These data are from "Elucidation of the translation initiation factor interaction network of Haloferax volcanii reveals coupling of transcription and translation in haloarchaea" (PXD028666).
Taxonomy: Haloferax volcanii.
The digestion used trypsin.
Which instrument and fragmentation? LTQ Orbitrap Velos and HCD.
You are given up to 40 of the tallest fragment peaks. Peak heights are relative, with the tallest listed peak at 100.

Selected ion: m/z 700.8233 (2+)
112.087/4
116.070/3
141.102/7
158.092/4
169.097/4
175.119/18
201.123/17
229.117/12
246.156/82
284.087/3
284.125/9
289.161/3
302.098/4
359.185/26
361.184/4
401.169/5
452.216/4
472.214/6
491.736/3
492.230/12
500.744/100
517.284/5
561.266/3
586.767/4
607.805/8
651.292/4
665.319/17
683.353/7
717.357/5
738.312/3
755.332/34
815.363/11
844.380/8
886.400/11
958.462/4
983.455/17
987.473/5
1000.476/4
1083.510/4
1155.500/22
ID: VEGDPADAERDAR
Match probability: 99%
Chemical formula: C55H89N19O24
Monoisotopic mass: 1399.6328 Da
Explained intensity: 87%
Neutral mass: 1399.632 Da
Ion assignments: 112.087 -> R-NH3 immonium, 141.102 -> int(PA-CO), 158.092 -> y1-NH3, 169.097 -> int(PA), 175.119 -> y1, 201.123 -> a2, 229.117 -> b2, 246.156 -> y2, 284.087 -> int(EGD-H2O), 284.125 -> int(DPA), 302.098 -> int(EGD), 359.185 -> y6++, 361.184 -> y3, 401.169 -> b4, 452.216 -> y8++, 472.214 -> int(DAER), 491.736 -> y9-H2O++, 492.230 -> y9-NH3++, 500.744 -> y9++, 517.284 -> y4, 586.767 -> y11++, 651.292 -> y12++, 717.357 -> y6, 755.332 -> b8, 815.363 -> y7-NH3, 886.400 -> y8-NH3, 983.455 -> y9-NH3, 1000.476 -> y9, 1155.500 -> b11